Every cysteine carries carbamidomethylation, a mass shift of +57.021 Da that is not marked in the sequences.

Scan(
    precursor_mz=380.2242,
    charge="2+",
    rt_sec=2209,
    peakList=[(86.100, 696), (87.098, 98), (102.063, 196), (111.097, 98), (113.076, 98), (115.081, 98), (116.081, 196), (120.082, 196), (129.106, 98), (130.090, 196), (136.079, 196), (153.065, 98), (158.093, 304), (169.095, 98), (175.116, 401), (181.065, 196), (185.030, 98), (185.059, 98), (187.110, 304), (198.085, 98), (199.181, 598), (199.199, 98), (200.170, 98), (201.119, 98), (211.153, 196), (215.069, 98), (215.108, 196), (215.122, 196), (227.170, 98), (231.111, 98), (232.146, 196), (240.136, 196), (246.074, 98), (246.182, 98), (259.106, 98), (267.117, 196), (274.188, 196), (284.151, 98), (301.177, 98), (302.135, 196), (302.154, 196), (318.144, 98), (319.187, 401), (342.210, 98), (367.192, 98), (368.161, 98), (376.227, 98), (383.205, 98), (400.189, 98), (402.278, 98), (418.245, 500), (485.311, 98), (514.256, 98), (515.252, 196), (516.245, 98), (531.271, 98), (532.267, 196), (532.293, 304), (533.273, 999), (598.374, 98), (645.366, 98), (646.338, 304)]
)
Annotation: y1 175.116, y2 232.146, y3 319.187, y4 418.245, y5 533.273, y6 646.338, b2 227.170, b3 342.210, y1-NH3 158.093, y2-NH3 215.108, y3-H2O 301.177, y3-NH3 302.154, y4-NH3++ 201.119, y5-H2O 515.252, y5-NH3 516.245, a2 199.181, internal-DVS 302.135, imm. L/I 86.100
Likeliest peptide: LLDVSGR (99%)
Elemental formula: C32H58N10O11 | Monoisotopic mass: 758.4287 Da | Matched intensity: 49% | Backbone bonds with an ion: 6 of 6 | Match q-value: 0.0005 | Neutral mass: 758.434 Da | Residues the ladder does not order: none

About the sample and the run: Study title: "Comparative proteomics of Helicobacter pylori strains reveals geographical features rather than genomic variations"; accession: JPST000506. Experimental condition: organism: Helicobacter pylori. Proteins were subjected to digestion with trypsin.